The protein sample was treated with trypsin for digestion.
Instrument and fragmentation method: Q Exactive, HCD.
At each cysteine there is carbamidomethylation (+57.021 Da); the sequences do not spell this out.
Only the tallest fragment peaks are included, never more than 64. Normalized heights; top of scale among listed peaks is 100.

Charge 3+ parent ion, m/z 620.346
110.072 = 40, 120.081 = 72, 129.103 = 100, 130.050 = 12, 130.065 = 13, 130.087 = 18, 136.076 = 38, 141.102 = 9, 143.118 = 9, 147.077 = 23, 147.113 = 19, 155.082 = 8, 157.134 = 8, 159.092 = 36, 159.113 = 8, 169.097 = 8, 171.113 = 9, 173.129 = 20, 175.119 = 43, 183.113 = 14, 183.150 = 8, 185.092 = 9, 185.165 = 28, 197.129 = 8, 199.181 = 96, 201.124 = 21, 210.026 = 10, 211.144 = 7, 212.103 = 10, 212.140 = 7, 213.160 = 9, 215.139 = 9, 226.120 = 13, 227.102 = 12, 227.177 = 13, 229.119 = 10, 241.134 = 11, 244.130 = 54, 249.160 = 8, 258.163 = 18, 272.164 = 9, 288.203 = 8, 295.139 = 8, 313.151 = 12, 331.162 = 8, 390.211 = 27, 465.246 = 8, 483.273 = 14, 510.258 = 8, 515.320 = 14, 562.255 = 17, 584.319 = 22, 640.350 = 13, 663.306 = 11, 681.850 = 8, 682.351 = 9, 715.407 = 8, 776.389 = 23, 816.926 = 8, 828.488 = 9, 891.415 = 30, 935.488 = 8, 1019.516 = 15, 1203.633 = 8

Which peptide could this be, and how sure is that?
LIGTATVALKDLTGDQSR (prob. 99%)

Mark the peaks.
175.119 -> y1, 390.211 -> y3, 562.255 -> y5, 663.306 -> y6, 776.389 -> y7, 891.415 -> y8, 1019.516 -> y9, 510.258 -> y9²⁺, 1203.633 -> y11, 816.926 -> y16²⁺, 227.177 -> b2, 199.181 -> a2, 331.162 -> int. GTAT